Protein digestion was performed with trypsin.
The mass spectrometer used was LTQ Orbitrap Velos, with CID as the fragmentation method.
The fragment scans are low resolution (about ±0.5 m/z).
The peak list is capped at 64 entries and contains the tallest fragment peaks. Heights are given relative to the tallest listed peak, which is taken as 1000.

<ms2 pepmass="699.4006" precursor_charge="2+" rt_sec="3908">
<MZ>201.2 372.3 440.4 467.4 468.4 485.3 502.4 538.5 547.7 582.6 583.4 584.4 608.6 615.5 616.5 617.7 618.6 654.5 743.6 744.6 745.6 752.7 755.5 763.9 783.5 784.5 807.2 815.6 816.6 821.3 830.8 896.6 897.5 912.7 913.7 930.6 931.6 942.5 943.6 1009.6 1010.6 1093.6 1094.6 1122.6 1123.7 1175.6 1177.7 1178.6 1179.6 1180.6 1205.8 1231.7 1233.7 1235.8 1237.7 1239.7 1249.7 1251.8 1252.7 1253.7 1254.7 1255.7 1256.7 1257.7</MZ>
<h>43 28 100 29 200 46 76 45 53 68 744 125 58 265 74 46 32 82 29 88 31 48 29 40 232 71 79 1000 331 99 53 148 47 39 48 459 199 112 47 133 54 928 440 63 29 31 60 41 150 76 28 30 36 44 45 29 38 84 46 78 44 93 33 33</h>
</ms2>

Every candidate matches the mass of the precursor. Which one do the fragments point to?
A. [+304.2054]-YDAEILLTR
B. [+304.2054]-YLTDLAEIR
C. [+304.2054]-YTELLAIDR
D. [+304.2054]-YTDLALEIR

A, i.e. [+304.2054]-YDAEILLTR.

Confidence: confident
Peak identities: y3-NH3 at 372.3 | a1 at 440.4 | b1 at 468.4 | y4-NH3 at 485.3 | y4 at 502.4 | b2 at 583.4 | b2 iso1 at 584.4 | y5 at 615.5 | y5 iso1 at 616.5 | b3 at 654.5 | y6 at 744.6 | y6 iso1 at 745.6 | a4 at 755.5 | b4 at 783.5 | b4 iso1 at 784.5 | y7 at 815.6 | y7 iso1 at 816.6 | b5 at 896.6 | b5 iso1 at 897.5 | y8-H2O at 912.7 | y8-NH3 at 913.7 | y8 at 930.6 | y8 iso1 at 931.6 | b6 at 1009.6 | b6 iso1 at 1010.6 | b7 at 1122.6 | b7 iso1 at 1123.7 | b8-H2O at 1205.8